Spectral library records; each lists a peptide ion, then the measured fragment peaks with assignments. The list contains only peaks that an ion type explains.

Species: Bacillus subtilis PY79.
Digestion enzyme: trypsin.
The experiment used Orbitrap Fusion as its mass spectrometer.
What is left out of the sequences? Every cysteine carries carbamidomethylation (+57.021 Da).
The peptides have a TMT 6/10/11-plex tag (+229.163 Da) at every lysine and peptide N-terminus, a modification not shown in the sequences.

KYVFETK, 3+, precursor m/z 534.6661
120.08 34 imm F
136.08 34 imm Y
230.17 722 tag ion
376.28 198 y1
477.33 140 y2
559.44 82 a1
587.43 150 b1
606.37 102 y3
722.50 210 a2
750.49 225 b2
753.44 204 y4
821.57 219 a3
849.56 197 b3
852.51 77 y5
968.64 69 a4
996.63 108 b4
1015.57 106 y6
1097.69 70 a5
1125.67 158 b5
1601.99 999 precursor
P(correct): 0.99

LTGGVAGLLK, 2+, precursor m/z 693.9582
230.17 323 tag ion
315.26 85 a1
343.26 117 b1
376.28 151 y1
416.31 14 a2
444.30 52 b2
489.36 83 y2
501.33 34 b3
558.35 90 b4
602.45 24 y3
629.42 61 a5
657.42 96 b5
659.47 99 y4
700.46 11 a6
728.45 88 b6
730.51 116 y5
785.48 151 b7
829.57 16 y6
870.56 46 a8
886.60 25 y7
898.56 116 b8
943.62 81 y8
1011.64 77 b9
1044.67 162 y9
1386.91 999 precursor
P(correct): 0.99

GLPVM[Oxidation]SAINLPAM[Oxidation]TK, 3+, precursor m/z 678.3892
141.10 46 int(PA-CO)
169.10 62 int(PA)
200.14 29 int(IN-CO)
217.06 202 int(M[Oxidation]S-H2O)
228.13 91 int(IN)
230.17 118 tag ion
235.07 35 int(M[Oxidation]S)
287.19 44 b1
303.68 17 y3-H2O^2+
316.13 24 int(PAM[Oxidation])
344.16 22 int(PVM[Oxidation])
372.28 73 a2
376.28 179 y1
400.28 431 b2
459.32 31 y2-H2O
460.30 22 y2-NH3
477.32 219 y2
497.33 119 b3
560.36 203 y3-CH4SO
568.40 133 a4
596.40 940 b4
624.36 99 y3
631.40 179 y4-CH4SO
695.40 94 y4
728.45 999 y5-CH4SO
743.44 547 b5
766.47 106 b6-CH4SO
774.44 36 y5-H2O
792.45 621 y5
812.46 592 b6-H2O
830.47 235 b6
837.51 124 b7-CH4SO
841.54 65 y6-CH4SO
873.51 57 a7
883.49 188 b7-H2O
901.50 309 b7
950.59 43 b8-CH4SO
955.58 84 y7-CH4SO
1014.59 66 b8
1019.58 39 y7
1064.63 133 b9-CH4SO
1128.63 98 b9
1177.72 110 b10-CH4SO
1241.72 36 b10
1242.71 39 b10 isotope
P(correct): 0.99